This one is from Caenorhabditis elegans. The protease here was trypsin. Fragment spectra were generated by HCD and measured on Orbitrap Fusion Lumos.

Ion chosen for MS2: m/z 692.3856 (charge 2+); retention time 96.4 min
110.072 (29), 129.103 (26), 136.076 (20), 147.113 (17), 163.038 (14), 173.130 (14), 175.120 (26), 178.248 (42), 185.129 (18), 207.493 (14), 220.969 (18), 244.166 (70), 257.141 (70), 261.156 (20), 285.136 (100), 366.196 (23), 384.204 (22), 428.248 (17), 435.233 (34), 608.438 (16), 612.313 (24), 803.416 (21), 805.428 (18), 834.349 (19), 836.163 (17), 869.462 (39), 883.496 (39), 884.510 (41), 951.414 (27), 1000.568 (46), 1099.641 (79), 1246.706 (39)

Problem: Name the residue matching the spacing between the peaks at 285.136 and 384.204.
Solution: For a gap of 99.068, the match is valine (V), with residue mass 99.068.

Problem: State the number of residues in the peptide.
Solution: The peptide has 13 residues.

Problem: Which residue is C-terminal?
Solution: Lysine (K)

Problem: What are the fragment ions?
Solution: 285.136 is b2+; 1099.641 is y11+; 257.141 is a2+; 244.166 is y2+; 1000.568 is y10+; 1246.706 is y12+; 869.462 is b8+; 435.233 is b8++; 110.072 is imm H; 129.103 is y1-H2O+; 612.313 is b5+; 366.196 is b3-H2O+; 384.204 is b3+; 147.113 is y1+

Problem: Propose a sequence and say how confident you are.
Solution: {"HFVDISVAVATPK": "99%"}

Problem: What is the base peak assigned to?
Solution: The peak at m/z 285.136 is b2+: the first 2 residues (HF), charge 1+.

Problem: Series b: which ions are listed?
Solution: b2, b3, b5 and b8.

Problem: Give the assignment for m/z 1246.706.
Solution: For m/z 1246.706, the assignment is y12+: the last 12 residues (FVDISVAVATPK), charge 1+.